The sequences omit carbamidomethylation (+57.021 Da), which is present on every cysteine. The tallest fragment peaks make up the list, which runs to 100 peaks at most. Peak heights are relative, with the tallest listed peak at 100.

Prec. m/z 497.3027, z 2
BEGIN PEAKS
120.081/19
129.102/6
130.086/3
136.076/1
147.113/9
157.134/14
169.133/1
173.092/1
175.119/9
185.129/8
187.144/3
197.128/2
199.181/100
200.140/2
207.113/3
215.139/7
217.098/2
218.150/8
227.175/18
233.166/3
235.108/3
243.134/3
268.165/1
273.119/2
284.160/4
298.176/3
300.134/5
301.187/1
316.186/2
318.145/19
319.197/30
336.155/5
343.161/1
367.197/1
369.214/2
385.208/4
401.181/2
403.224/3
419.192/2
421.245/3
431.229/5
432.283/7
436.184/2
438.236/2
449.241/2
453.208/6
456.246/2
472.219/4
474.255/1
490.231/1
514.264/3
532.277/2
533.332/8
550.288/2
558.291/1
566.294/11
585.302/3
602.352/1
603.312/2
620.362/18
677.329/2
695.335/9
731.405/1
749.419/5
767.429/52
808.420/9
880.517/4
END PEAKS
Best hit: LIFSTITAK - almost certain, 99%
Formula: C47H80N10O13; Monoisotopic mass: 992.5906 Da; Intensity explained: 71%; Cleavages seen: 8 of 8; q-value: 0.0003; Neutral mass: 992.591 Da; Residues whose order the peaks leave open: none
Peak assignments: immonium F at 120.081 | y1-H2O at 129.102 | y1-NH3 at 130.086 | y1 at 147.113 | int(TA) at 173.092 | int(TI-CO) at 187.144 | int(TI-H2O) at 197.128 | a2 at 199.181 | y2-H2O at 200.140 | int(FS-CO) at 207.113 | int(TI) at 215.139 | int(FS-H2O) at 217.098 | y2 at 218.150 | b2 at 227.175 | int(FS) at 235.108 | int(TIT-H2O) at 298.176 | y3-H2O at 301.187 | int(TIT) at 316.186 | int(FST-H2O) at 318.145 | y3 at 319.197 | int(FST) at 336.155 | y4 at 432.283 | int(IFST) at 449.241 | y5 at 533.332 | y6-H2O at 602.352 | y6 at 620.362 | y7-H2O at 749.419 | y7 at 767.429 | y8 at 880.517

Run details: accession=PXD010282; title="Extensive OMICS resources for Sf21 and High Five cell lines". Species listed for the study: Spodoptera frugiperda and Trichoplusia ni. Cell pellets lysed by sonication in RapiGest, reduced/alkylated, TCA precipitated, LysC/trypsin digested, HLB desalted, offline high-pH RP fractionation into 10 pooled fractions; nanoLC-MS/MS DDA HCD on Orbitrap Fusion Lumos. Recorded for this sample: strain: Sf21; material: cells; extract: tryptic peptides, high pH reversed-phase prefractionated; method: MaxQuant Andromeda peak list, HCD FTMS. The peptides result from digestion with trypsin. These are deconvoluted peaks, so an ion of higher charge, the precursor included, can appear at its 1+ m/z.